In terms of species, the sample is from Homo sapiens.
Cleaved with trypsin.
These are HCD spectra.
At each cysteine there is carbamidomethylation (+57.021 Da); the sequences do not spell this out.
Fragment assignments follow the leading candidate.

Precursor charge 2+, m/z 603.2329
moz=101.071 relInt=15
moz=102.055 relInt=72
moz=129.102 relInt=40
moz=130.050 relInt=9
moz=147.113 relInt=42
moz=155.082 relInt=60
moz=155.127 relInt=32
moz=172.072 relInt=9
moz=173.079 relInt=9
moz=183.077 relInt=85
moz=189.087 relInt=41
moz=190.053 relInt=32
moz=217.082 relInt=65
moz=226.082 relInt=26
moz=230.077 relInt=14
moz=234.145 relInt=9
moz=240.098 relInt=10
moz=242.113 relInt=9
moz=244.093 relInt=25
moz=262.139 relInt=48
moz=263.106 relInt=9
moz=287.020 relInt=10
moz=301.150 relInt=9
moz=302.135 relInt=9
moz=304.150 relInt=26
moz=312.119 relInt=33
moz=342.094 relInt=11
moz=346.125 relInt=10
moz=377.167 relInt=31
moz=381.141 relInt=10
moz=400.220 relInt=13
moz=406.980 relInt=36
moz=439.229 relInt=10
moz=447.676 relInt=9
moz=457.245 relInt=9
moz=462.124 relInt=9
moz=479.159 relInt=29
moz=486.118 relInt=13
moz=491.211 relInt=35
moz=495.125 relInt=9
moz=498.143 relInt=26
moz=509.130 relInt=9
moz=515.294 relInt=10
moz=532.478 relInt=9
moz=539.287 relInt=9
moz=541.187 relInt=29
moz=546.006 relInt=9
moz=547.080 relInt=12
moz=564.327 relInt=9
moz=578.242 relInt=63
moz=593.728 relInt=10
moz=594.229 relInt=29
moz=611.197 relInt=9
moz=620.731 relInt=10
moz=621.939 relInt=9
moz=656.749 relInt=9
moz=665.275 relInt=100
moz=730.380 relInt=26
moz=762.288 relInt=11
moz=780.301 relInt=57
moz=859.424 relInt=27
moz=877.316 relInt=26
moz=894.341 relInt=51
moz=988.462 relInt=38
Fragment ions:
m/z 665.275: y6
m/z 183.077: b2
m/z 102.055: E immonium
m/z 578.242: y5
m/z 155.082: a2
m/z 780.301: y7
m/z 894.341: y8
m/z 262.139: y2
m/z 147.113: y1
m/z 129.102: y1-H2O
m/z 491.211: y4
m/z 312.119: b3
m/z 377.167: y3
m/z 594.229: precursor-H2O^2
m/z 541.187: b5
m/z 877.316: y8-NH3
m/z 226.082: internal EN-H2O
m/z 244.093: internal EN
m/z 101.071: Q immonium
m/z 230.077: internal ND
m/z 762.288: y7-H2O
m/z 447.676: y8^2
m/z 611.197: b6-NH3
Shortlist:
#1 (-17.03)-QAENDSSNDDK [secure, 99%]
Mods: cyclisation to pyroglutamate on the N-terminus
Precursor error: +2.7 ppm
Intensity explained: 58%
Bonds covered: 9 of 10
Protein's organism: Homo sapiens
Measured neutral mass: 1204.451 Da
Residues whose order the peaks leave open: Q1-A2